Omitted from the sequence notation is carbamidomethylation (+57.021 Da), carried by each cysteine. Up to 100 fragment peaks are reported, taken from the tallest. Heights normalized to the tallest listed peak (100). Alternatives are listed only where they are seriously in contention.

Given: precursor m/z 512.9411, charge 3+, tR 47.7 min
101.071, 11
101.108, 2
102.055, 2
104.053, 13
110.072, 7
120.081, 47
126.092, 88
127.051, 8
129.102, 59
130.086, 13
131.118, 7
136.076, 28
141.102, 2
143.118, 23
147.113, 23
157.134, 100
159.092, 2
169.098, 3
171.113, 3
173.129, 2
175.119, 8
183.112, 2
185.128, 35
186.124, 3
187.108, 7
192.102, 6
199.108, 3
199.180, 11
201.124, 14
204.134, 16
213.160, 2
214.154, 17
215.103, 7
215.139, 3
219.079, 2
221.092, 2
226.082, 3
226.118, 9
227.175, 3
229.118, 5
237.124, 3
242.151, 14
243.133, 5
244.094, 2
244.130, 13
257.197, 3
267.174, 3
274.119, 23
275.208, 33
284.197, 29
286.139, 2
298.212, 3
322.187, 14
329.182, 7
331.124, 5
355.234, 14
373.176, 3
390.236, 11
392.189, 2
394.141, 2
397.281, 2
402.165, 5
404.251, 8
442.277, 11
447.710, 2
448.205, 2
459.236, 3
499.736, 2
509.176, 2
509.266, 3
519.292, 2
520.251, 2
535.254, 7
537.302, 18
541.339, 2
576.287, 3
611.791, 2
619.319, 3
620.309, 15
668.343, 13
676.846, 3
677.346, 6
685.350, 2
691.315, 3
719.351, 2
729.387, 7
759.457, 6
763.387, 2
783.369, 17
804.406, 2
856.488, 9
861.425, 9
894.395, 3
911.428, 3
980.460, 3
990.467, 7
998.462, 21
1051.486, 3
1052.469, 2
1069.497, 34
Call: ALLK(ac)ASQDMFDKK
Probability correct: 0.98
Close rivals: n/a
Elemental formula: C68H113N17O21S
Calculated monoisotopic mass: 1535.8018 Da
Precursor mass error: -0.2 ppm
Explained intensity: 72%
Protein's organism: Homo sapiens
Order not shown by the fragments: A1-L2
Fragment ions: 101.071 is imm(Q), 101.108 is imm(K), 104.053 is imm(M), 120.081 is imm(F), 126.092 is imm(K(ac)-NH3), 129.102 is y1-H2O+, 130.086 is y1-NH3+, 143.118 is imm(K(ac)), 147.113 is y1+, 157.134 is a2+, 185.128 is b2+, 187.108 is y3-NH3++, 199.180 is internal-LL-CO, 214.154 is internal-K(ac)A-CO, 227.175 is internal-LL, 242.151 is internal-K(ac)A, 244.094 is internal-QD, 244.130 is internal-DK, 257.197 is y2-H2O+, 275.208 is y2+, 284.197 is internal-LK(ac), 298.212 is b3+, 329.182 is internal-K(ac)AS, 331.124 is internal-SQD, 355.234 is internal-LK(ac)A, 390.236 is y3+, 392.189 is y6++, 394.141 is internal-DMF, 397.281 is internal-LLK(ac), 402.165 is internal-ASQD, 447.710 is y7-NH3++, 499.736 is y8++, 519.292 is y4-H2O+, 535.254 is y9++, 537.302 is y4+, 611.791 is y10-NH3++, 620.309 is y10++, 668.343 is y5+, 676.846 is y11++, 783.369 is y6+, 894.395 is y7-NH3+, 911.428 is y7+, 980.460 is y8-H2O+, 998.462 is y8+, 1051.486 is y9-H2O+, 1052.469 is y9-NH3+, 1069.497 is y9+

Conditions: Sample species: Homo sapiens. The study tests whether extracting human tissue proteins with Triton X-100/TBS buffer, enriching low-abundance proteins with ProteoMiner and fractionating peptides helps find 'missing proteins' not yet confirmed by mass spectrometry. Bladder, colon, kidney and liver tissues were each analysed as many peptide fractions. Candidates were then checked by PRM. The sample: material: liver tissue; method: LC-MS/MS, Q Exactive HF. Digestion: trypsin. The method of fragmentation was HCD.